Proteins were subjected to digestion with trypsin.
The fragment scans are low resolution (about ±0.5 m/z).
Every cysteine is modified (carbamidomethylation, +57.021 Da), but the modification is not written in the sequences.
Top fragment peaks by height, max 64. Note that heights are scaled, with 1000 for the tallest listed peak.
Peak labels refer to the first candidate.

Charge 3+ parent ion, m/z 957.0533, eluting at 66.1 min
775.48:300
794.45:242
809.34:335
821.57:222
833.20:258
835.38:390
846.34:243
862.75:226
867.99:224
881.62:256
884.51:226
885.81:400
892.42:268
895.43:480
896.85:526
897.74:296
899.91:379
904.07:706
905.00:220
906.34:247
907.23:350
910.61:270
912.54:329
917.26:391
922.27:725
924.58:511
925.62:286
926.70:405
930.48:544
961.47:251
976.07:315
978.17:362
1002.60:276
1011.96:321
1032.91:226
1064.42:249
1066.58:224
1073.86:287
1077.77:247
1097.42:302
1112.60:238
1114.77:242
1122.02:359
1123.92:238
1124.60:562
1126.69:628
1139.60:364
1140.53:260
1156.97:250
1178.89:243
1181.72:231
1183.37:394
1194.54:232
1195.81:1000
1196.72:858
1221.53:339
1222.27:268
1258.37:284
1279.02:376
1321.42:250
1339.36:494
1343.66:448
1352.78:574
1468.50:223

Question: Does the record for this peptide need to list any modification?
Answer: Yes, it carries oxidation on M25.

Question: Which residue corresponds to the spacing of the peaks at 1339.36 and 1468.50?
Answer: Between the peaks lies a gap of 129.14, matching glutamate (E), for which the residue mass is 129.04.

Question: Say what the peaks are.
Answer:
835.38  y_6+
1339.36  y_11+
1468.50  y_12+ +E
775.48  b_7+
846.34  b_8+ +A
961.47  b_9+ +D
1124.60  b_10+ +Y
1181.72  b_11+ +G
794.45  b_15++
1156.97  b_21++
1221.53  b_22++ +E
1279.02  b_23++ +D
1352.78  b_24++ +F
1066.58  b_20-H2O++

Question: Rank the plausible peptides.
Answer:
1. ATMKDDLADYGGYEGGYVQDYEDFM(ox) [very strong, 99%]

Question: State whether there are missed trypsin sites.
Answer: 1: after K4.

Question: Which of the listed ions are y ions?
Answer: y6, y11 and y12.

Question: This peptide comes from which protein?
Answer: Eukaryotic translation initiation factor 3 subunit J-A (Eif3j1, Q3UGC7, Mus musculus), residues 237 to 261 (other genes whose proteins hold it: 2).

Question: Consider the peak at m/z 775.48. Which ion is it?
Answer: The ion b_7+ gives the peak at m/z 775.48; it corresponds to the first 7 residues (ATMKDDL), charge 1+.